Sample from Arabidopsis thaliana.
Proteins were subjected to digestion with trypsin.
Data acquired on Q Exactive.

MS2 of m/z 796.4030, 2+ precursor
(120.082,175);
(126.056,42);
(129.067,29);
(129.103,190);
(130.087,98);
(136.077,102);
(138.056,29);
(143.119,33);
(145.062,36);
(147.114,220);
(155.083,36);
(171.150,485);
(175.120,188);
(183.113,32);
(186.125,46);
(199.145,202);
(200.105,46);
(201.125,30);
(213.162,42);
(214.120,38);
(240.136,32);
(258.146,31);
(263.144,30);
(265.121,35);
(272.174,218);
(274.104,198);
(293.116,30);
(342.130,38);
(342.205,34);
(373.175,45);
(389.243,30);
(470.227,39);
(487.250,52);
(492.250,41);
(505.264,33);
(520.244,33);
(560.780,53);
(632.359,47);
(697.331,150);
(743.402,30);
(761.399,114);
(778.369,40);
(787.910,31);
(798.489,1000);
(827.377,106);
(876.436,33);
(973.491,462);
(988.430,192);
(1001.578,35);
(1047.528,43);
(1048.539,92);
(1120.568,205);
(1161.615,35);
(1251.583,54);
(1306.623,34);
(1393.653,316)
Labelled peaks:
Imm-F: 120.082
y1-H2O+: 129.103
y1-NH3+: 130.087
int SG: 145.062
y1+: 147.114
a2+: 171.150
b2+: 199.145
y2-H2O+: 258.146
int SGE: 274.104
int PDE: 342.130
int DEK: 373.175
y3+: 389.243
int PDEK: 470.227
y8++: 487.250
y9++: 560.780
y5+: 632.359
y12++: 697.331
y6-H2O+: 743.402
y6+: 761.399
y7+: 876.436
y8+: 973.491
y9+: 1120.568
y11+: 1306.623
y12+: 1393.653
Best match: VVSGEFPDEKDLEK
Confidence: confident, 99%
Modified residues: none
Formula: C70H110N16O26
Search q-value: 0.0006
Source protein: Gamma-glutamyl peptidase 1 (GGP1, Q9M0A7)
Protein positions: 46-59
Observed mass: 1590.791 Da